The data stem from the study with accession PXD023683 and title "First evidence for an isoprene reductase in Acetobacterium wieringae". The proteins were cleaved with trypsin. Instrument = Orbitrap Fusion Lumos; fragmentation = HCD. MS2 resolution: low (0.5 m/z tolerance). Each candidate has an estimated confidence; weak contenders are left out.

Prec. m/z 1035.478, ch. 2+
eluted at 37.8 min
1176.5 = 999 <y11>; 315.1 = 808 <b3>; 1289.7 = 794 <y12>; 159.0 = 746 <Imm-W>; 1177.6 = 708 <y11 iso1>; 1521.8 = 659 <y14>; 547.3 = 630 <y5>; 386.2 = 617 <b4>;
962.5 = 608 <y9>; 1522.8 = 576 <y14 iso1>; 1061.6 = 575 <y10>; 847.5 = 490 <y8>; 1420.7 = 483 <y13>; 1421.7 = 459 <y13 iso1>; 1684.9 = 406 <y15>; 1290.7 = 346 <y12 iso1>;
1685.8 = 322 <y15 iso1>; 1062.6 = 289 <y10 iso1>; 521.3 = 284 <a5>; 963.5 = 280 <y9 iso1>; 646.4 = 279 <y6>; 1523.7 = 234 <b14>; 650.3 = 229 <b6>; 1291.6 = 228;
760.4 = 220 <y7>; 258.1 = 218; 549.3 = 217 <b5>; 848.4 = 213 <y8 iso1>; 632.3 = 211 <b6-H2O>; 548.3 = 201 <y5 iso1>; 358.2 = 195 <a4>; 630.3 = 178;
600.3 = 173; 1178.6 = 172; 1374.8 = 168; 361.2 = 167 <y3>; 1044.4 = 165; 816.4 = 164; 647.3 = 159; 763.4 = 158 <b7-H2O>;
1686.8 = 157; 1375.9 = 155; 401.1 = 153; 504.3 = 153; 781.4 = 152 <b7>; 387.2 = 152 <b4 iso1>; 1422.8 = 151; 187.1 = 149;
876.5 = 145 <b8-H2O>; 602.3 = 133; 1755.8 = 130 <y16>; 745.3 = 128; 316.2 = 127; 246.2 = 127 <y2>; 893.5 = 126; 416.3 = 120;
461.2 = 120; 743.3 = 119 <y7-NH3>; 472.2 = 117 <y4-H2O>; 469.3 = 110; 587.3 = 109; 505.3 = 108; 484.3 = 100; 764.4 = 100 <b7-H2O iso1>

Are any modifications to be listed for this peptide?
The answer is no.

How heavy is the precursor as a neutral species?
Computed: 2068.941 Da. Method: (m/z − 1.00728) × 2.

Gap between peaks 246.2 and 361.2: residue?
The interval measures 115.0 and matches aspartate (D), residue mass 115.0.

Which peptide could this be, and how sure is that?
GAWAYTMIDVDSNVGEDVK
Confidence in the match: 0.99
Other contenders: -

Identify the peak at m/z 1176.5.
That's y11 at m/z 1176.5, in other words the last 11 residues (DVDSNVGEDVK), charge 1+.

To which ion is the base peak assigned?
The ion y11 gives the peak at m/z 1176.5; it corresponds to the last 11 residues (DVDSNVGEDVK), charge 1+.